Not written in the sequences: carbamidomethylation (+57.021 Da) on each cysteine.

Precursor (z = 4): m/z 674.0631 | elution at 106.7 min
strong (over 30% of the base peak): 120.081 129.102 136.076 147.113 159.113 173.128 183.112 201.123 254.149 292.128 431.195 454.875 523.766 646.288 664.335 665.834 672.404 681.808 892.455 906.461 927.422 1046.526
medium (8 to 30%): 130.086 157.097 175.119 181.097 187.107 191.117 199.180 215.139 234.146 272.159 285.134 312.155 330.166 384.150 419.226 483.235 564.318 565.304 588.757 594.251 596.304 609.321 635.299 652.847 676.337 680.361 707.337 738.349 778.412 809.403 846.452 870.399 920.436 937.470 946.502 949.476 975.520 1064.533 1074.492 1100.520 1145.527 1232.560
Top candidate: QTSNRSEPSGEINIDSSGETVGSGER
Assignment confidence: toss-up
Measured neutral mass: 2692.223 Da
Annotated peaks:
| m/z | ion |
|---|---|
| 175.119 | y1 |
| 181.097 | y3++ |
| 431.195 | b4 |
| 635.299 | b12-NH3++ |
| 1232.560 | y24++ |

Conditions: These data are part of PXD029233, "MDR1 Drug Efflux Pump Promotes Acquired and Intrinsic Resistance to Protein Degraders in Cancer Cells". organism=Homo sapiens. Conditions of this sample: strain: SUM159; material: cancer cells; resistance: MZ1-resistant; extract: total proteome. Digestion enzyme: trypsin. Fragmentation technique: HCD.